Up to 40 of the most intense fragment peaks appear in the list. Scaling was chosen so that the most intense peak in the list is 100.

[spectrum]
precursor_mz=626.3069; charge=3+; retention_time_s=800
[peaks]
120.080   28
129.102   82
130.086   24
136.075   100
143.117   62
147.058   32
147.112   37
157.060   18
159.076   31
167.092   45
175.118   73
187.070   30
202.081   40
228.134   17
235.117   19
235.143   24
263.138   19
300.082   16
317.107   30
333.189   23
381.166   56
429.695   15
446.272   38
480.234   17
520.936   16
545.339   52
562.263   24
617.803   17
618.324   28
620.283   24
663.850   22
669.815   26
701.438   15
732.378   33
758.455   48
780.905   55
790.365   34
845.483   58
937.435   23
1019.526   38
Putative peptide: SNDPHGLHC[Propionamide]SGGVVLASR - strong, 90%
Elemental formula: C77H125N27O26S
Theoretical neutral mass: 1875.9010 Da
Mass error: -1.1 ppm
Backbone bonds with an ion: 11 of 17
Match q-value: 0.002
Measured neutral mass: 1875.899 Da
Annotation: 175.118 y1; 845.483 y9; 780.905 y15 2+; 545.339 y5; 758.455 y8; 202.081 b2; 1019.526 y10; 446.272 y4; 732.378 y14 2+; 159.076 AS internal; 317.107 b3; 333.189 y3; 663.850 y13 2+; 235.117 PH internal; 300.082 b3-NH3; 520.936 y15 3+; 429.695 b8 2+

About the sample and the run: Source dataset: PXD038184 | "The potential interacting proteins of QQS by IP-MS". The biological source of the sample is Arabidopsis thaliana. Recorded for this sample: material: anthers; time: flower stage 12-15; extract: immunoprecipitate. Peptides were produced with trypsin as the protease. The measurements used LTQ as the mass spectrometer and HCD for fragmentation.